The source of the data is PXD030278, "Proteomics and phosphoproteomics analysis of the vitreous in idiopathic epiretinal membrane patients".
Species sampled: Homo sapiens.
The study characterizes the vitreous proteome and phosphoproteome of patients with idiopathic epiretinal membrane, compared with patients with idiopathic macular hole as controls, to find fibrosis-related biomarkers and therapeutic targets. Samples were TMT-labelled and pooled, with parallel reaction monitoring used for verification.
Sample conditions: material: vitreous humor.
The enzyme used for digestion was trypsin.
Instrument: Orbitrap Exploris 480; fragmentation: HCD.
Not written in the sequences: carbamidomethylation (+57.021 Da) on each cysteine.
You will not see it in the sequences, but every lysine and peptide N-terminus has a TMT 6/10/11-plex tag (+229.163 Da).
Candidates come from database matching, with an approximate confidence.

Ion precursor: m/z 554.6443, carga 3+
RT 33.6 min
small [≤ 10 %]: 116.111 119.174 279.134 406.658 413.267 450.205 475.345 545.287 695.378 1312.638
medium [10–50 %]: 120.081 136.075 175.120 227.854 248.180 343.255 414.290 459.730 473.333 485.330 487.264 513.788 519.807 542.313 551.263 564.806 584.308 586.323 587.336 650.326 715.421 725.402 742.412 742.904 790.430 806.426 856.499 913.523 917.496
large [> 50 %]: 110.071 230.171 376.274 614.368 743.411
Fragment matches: 175.120 -> y(1) +R; 450.205 -> y(3) +M(ox)Q; 551.263 -> y(4) +T; 650.326 -> y(5) +V; 806.426 -> y(7) +GV; 343.255 -> b(1) +L; 414.290 -> b(2) +A; 485.330 -> b(3) +A; 614.368 -> b(4) +E; 743.411 -> b(5) +E; 856.499 -> b(6) +L; 913.523 -> b(7) +G; 487.264 -> y(4)-CH4SO; 725.402 -> b(5)-H2O; 715.421 -> a(5); 230.171 -> intact tag
Top candidate: LAAEELGVVTM(ox)QR [good]
Theoretical neutral mass: 1660.9021 Da | Precursor error: +5.4 ppm | Share of listed intensity explained: 44% | Bond coverage: 11 of 12 | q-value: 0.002 | Protein: VWFA and cache domain-containing protein 1 (CACHD1, Q5VU97) | Organism: Homo sapiens | Stretches of unproven order: M11-Q12